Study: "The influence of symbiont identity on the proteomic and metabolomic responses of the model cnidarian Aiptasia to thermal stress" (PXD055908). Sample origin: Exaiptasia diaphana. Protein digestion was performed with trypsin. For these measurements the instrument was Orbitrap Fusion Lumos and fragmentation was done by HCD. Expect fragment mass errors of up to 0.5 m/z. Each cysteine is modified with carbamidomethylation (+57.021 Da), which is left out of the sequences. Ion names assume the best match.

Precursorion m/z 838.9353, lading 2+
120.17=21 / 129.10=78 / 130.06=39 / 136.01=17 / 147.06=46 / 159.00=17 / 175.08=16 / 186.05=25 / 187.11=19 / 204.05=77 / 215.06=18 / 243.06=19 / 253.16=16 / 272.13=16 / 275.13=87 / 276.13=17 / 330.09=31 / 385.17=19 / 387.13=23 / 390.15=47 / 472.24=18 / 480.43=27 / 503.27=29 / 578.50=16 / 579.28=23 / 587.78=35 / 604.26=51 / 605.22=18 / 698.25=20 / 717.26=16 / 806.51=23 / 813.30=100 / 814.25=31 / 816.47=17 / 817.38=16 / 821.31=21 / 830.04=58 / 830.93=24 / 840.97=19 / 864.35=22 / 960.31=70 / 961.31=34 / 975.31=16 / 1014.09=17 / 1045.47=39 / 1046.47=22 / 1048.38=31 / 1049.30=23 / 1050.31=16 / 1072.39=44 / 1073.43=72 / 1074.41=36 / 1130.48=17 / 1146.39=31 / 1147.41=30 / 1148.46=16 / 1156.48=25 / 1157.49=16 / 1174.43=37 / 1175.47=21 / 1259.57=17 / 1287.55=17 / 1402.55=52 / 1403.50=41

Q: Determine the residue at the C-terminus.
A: K, that is, lysine.

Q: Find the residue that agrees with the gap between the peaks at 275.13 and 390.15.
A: A residue mass of 115.03, that of aspartate (D), matches the observed gap of 115.02.

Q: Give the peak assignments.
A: 147.06 = y1 +K | 204.05 = y2 +G | 275.13 = y3 +A | 390.15 = y4 +D | 503.27 = y5 +L | 604.26 = y6 +T | 717.26 = y7 +I | 864.35 = y8 +F | 385.17 = b3 +IRD | 698.25 = b6 +NQA | 813.30 = b7 +D | 960.31 = b8 +F | 1073.43 = b9 +I | 1174.43 = b10 +T | 587.78 = b10 2+ | 1287.55 = b11 +L | 1402.55 = b12 +D | 129.10 = y1-H2O | 186.05 = y2-H2O | 253.16 = b2-NH3 | 1156.48 = b10-H2O | 1259.57 = a11 | 830.04 = prec-H2O 2+ | 605.22 = y6 M+1 | 814.25 = b7 M+1 | 961.31 = b8 M+1 | 1074.41 = b9 M+1 | 1175.47 = b10 M+1 | 1403.50 = b12 M+1

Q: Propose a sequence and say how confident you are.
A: IRDNQADFITLDAGK (prob. 0.99)